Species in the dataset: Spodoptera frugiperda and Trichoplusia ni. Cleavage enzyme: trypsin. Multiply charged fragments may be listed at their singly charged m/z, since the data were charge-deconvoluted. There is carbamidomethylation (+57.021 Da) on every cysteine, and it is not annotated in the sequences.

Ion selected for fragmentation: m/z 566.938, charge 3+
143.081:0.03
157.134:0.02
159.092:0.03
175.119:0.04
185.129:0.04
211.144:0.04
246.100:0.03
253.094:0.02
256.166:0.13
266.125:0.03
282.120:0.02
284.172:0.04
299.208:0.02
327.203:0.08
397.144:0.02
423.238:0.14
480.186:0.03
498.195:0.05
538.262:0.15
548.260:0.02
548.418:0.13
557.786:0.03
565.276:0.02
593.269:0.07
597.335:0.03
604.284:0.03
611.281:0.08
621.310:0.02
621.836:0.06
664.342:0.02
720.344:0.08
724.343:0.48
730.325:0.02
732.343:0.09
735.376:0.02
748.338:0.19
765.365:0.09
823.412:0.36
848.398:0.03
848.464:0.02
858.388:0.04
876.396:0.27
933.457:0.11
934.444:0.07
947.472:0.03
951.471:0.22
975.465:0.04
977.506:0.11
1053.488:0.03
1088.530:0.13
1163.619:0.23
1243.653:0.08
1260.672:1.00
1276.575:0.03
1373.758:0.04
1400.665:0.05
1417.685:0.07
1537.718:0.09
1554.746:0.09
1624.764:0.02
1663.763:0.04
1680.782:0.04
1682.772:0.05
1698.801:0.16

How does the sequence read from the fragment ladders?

For the precursor at m/z 566.938 in charge state 3+, the neutral mass is 1697.792 Da.

Beginning at water plus a proton (19.018), read the y ions from the C-terminus:
y1 175.119: +156.101 = R
y3 423.238: +248.119 = maybe F + T; order not shown
y4 538.262: +115.024 = D
y5 724.343: +186.081 = W
y6 823.412: +99.069 = V
y7 951.471: +128.059 = Q
y8 1088.530: +137.059 = H
y? 1417.685: +329.155 = an unassigned stretch
y? 1554.746: +137.061 = H
Step from the last y ion to MH+: 144.05 = maybe G + S; order not shown

The b ladder begins at 1.007 (a proton) and is read from the N-terminus:
b? 282.120: +281.113 = an unassigned stretch
b? 397.144: +115.024 = D
b? 498.195: +101.051 = T
b? 611.281: +113.086 = L/I
b? 748.338: +137.057 = H
b? 876.396: +128.058 = Q
b? 975.465: +99.069 = V
b? 1276.575: +301.110 = maybe D + W; order not shown
Last b ion to whole peptide (MH+, less water): 404.21 = an unassigned stretch

Combined: [144.05]HDTLHQVWD[248.119]R. These steps give only the mass of each gap. Mass does not tell L from I, so L stands for either.

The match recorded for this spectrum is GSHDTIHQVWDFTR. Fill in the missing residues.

GS weighs 144.053, for the gap of 144.05.
FT weighs 248.116, for the gap of 248.119.
Its calculated mass is 1697.791 Da, and the precursor gives 1697.792.

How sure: 0.99
Ion assignments: 159.092 is imm(W) | 175.119 is y1 | 253.094 is int. HD | 266.125 is int. HQ | 282.120 is b3 | 397.144 is b4 | 423.238 is y3 | 480.186 is b5-H2O | 498.195 is b5 | 538.262 is y4 | 593.269 is b6-H2O | 611.281 is b6 | 720.344 is a7 | 724.343 is y5 | 730.325 is b7-H2O | 748.338 is b7 | 823.412 is y6 | 848.398 is a8 | 858.388 is b8-H2O | 876.396 is b8 | 933.457 is y7-H2O | 934.444 is y7-NH3 | 947.472 is a9 | 951.471 is y7 | 975.465 is b9 | 1088.530 is y8 | 1276.575 is b11 | 1400.665 is y11-NH3 | 1417.685 is y11 | 1537.718 is y12-NH3 | 1554.746 is y12 | 1624.764 is y13-NH3 | 1698.801 is prec